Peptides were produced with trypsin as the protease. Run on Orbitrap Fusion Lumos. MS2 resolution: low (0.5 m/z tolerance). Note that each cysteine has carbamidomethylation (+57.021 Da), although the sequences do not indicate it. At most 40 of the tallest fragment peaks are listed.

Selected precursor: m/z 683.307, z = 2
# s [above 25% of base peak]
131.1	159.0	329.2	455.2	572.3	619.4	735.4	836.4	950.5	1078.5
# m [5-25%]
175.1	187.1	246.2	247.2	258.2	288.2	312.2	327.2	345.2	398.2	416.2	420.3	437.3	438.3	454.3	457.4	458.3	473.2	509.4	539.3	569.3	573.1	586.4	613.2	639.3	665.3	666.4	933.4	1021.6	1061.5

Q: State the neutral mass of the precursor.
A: Result 1364.599 Da; calc: (m/z − 1.00728) × 2.

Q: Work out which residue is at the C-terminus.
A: R, arginine.

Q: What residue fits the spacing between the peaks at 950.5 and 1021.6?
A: For a gap of 71.1, the match is alanine (A), with residue mass 71.0.

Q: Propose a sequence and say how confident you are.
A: SAEGANTYNEPGR - firm, 99%

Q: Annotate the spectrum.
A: {"y1": 175.1, "y3": 329.2, "y4": 458.3, "y5": 572.3, "y6": 735.4, "y7": 836.4, "y8": 950.5, "y9": 1021.6, "y10": 1078.5, "b2": 159.0, "b3": 288.2, "b4": 345.2, "b5": 416.2, "y3-NH3": 312.2, "y8-NH3": 933.4, "y10-NH3": 1061.5, "b4-H2O": 327.2, "b5-H2O": 398.2, "b7-H2O": 613.2, "a2": 131.1, "y5 isotope": 573.1}

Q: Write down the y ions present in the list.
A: y1, y3, y4, y5, y6, y7, y8, y9 and y10.

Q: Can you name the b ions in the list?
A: b2, b3, b4 and b5.